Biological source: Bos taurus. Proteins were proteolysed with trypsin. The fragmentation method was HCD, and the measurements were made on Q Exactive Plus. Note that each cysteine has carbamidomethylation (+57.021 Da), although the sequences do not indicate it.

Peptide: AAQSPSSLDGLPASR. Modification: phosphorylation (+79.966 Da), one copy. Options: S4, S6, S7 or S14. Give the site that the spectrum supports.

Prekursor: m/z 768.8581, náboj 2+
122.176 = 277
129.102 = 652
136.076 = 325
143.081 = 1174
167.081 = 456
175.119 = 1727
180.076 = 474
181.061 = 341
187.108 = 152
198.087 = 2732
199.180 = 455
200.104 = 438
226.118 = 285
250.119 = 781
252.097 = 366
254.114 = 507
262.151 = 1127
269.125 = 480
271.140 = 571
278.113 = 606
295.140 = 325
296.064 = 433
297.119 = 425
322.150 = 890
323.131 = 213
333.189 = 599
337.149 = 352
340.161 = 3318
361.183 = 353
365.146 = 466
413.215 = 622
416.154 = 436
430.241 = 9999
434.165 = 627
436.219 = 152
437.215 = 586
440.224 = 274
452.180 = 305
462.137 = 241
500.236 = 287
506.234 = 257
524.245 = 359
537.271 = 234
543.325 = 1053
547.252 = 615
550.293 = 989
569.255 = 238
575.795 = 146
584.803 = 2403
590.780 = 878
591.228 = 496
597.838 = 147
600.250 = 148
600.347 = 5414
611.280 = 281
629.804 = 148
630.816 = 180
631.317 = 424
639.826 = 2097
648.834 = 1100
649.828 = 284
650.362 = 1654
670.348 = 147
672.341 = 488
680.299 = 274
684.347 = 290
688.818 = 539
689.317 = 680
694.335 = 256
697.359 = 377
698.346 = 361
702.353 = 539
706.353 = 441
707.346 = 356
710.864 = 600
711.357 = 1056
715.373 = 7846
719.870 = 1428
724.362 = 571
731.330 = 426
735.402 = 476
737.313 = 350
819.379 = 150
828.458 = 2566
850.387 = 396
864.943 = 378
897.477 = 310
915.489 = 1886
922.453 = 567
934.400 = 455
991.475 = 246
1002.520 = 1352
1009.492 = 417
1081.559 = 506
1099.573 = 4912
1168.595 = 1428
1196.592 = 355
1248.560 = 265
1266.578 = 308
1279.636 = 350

A fit to y11++ at 550.293, y10 at 1002.520 and y11 at 1099.573 is obtained with S4 and not with S6. The modification must be on S4, not on S7, to fit y9 at 915.489, y10 at 1002.520 and y11 at 1099.573. The ion evidence from y4 at 430.241, y6 at 600.347 and y7 at 715.373 matches a modified S4 and not a modification on S14. The location is S4: AAQS[+79.9663]PSSLDGLPASR.

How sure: very high, 99%
Assigned peaks: b2 143.081 | y1 175.119 | AQ internal 200.104 | b3-NH3 254.114 | y2 262.151 | b3 271.140 | QS[+79.9663] internal 296.064 | y3 333.189 | b4-H3PO4 340.161 | y4-NH3 413.215 | y4 430.241 | b5-H3PO4 437.215 | PSSLD internal 500.236 | b6-H3PO4 524.245 | y5 543.325 | y11++ 550.293 | y12-H3PO4++ 584.803 | y6 600.347 | b7-H3PO4 611.280 | y13-H3PO4++ 648.834 | y14-H3PO4++ 684.347 | y13-H2O++ 688.818 | y13-H2O++ 13C 689.317 | y7-H2O 697.359 | y7-NH3 698.346 | y7 715.373 | p-H3PO4++ 719.870 | b8-H3PO4 724.362 | y8 828.458 | y9-H2O 897.477 | y9 915.489 | y10 1002.520 | b11-H3PO4 1009.492 | y11-H2O 1081.559 | y11 1099.573 | y12-H3PO4 1168.595 | y12-H2O 1248.560 | y12 1266.578